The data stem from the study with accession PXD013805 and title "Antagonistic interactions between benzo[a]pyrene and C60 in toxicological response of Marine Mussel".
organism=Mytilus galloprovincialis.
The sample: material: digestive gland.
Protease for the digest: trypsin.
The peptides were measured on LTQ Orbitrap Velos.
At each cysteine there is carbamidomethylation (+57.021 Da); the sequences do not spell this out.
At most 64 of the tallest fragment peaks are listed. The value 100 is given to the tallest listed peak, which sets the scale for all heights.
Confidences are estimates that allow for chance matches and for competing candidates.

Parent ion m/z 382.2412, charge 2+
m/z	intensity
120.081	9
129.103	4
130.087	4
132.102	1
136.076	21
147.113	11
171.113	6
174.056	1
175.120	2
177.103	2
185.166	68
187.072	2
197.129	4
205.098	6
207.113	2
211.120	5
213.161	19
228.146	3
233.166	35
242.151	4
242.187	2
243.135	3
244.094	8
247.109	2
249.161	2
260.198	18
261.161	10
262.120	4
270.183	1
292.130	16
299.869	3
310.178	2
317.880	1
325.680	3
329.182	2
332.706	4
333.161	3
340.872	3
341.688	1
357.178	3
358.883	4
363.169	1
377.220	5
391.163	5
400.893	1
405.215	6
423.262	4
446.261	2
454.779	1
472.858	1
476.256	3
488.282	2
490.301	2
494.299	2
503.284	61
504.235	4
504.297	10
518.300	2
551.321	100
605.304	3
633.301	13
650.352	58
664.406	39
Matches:
  VLGAYIK (firm, 98%)
PTMs: none | Chemical formula: C37H62N8O9 | Calculated monoisotopic mass: 762.4640 Da | Precursor mass error: +5.1 ppm | Matched intensity: 52% | Residues the ladder does not order: none
Annotation: 129.103: y(1)-H2O, 130.087: y(1)-NH3, 136.076: immonium Y, 147.113: y(1), 171.113: int. LG, 185.166: a(2), 213.161: b(2), 242.151: int. LGA, 242.187: a(3), 260.198: y(2), 270.183: b(3), 292.130: int. GAY, 332.706: y(6)^2, 405.215: int. LGAY, 423.262: y(3), 494.299: y(4), 551.321: y(5), 664.406: y(6)